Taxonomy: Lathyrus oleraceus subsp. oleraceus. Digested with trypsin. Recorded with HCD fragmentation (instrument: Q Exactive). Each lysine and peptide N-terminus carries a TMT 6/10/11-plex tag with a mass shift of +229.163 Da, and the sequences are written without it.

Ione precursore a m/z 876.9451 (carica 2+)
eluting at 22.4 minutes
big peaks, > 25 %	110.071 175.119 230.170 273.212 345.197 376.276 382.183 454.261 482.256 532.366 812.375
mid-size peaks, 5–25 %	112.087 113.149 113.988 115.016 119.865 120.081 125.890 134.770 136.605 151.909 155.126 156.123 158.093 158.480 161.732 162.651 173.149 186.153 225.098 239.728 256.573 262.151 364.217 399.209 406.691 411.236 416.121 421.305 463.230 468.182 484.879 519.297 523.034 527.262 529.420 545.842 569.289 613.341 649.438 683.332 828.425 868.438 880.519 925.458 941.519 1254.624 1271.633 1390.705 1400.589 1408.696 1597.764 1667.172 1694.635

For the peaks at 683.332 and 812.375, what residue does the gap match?
The spacing of 129.043 matches glutamate (E), whose residue mass is 129.043.

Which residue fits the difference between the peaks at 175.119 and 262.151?
That is a gap of 87.032, so it matches serine (S) (residue mass 87.032).

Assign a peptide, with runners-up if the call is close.
1. DHSNELQSTLHSR [0.99]

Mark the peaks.
175.119 y1 | 262.151 y2 | 399.209 y3 | 613.341 y5 | 828.425 y7 | 941.519 y8 | 1271.633 y11 | 1408.696 y12 | 345.197 b1 | 482.256 b2 | 569.289 b3 | 683.332 b4 | 812.375 b5 | 925.458 b6 | 463.230 b6^2+ | 527.262 b7^2+ | 158.093 y1-NH3 | 382.183 y3-NH3 | 454.261 a2 | 868.438 p-NH3^2+ | 225.098 internal HS | 468.182 internal HSNE | 110.071 imm(H) | 112.087 imm(R-NH3) | 230.170 cleaved tag

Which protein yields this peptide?
CBS domain-containing protein (KIW84_058323, A0A9D4X4N2, Pisum sativum), residues 205 to 217.